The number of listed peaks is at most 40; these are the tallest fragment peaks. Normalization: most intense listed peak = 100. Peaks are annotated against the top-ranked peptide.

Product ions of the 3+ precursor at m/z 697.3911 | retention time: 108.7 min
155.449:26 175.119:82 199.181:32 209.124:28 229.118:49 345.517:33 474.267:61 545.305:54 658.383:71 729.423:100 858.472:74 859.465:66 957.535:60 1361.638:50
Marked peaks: y1 at 175.119 | y4 at 474.267 | y5 at 545.305 | y6 at 658.383 | y7 at 729.423 | y8 at 858.472 | y9 at 957.535 | internal VE at 229.118
Proposed peptide: IGIGSGSTVVYVVEAIAALDR
Certainty: 90%
Runners-up: nothing close
Modifications: none; Calculated mass: 2089.1419 Da; Mass error: +4.6 ppm; Intensity explained: 70%; Backbone bonds with an ion: 7 of 20; Protein match: Ribose-5-phosphate isomerase (MMYC01_205632, A0A175W6Y1); Species: Madurella mycetomatis; Stretches of unproven order: I1-V12, A18-D20

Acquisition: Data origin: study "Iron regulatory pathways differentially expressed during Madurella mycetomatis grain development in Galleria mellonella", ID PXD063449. Taxon: Madurella mycetomatis. Digestion was done with trypsin. The spectra come from Q Exactive, and fragmentation was by HCD.